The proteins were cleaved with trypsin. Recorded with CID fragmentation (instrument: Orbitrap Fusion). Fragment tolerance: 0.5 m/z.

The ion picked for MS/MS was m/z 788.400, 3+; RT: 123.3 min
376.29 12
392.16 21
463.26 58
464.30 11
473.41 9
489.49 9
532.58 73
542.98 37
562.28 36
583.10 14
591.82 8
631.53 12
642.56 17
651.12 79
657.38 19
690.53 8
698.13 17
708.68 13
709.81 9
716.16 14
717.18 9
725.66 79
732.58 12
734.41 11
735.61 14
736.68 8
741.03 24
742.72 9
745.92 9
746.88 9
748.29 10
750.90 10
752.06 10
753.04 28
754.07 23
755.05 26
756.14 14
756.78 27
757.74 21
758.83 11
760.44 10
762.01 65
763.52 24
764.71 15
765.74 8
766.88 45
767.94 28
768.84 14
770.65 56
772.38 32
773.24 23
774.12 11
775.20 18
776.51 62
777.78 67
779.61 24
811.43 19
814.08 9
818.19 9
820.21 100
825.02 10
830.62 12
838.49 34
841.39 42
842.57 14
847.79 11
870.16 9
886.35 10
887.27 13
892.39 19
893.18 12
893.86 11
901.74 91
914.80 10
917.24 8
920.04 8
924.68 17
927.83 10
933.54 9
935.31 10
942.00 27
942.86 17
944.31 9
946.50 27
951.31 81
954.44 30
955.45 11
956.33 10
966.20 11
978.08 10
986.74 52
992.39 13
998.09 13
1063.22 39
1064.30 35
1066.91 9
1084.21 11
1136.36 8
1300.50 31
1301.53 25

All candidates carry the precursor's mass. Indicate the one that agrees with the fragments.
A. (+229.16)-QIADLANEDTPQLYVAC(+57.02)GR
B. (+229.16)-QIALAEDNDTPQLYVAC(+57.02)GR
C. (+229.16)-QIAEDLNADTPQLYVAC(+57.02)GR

The peptide is (+229.16)-QIADLANEDTPQLYVAC(+57.02)GR (A).

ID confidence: high, 99%
Explained peaks: 820.21 b13^2 | 901.74 b14^2 | 951.31 b15^2 | 725.66 y6 | 651.12 b10^2 | 532.58 y9^2 | 762.01 y13^2 | 463.26 y4 | 770.65 b5 | 986.74 b16^2 | 841.39 b6 | 562.28 y5 | 838.49 y7 | 1300.50 b10 | 1301.53 b10 M+1 | 763.52 b12^2 | 392.16 y3 | 657.38 b4 | 842.57 b6 M+1 | 583.10 y10^2 | 464.30 y4 M+1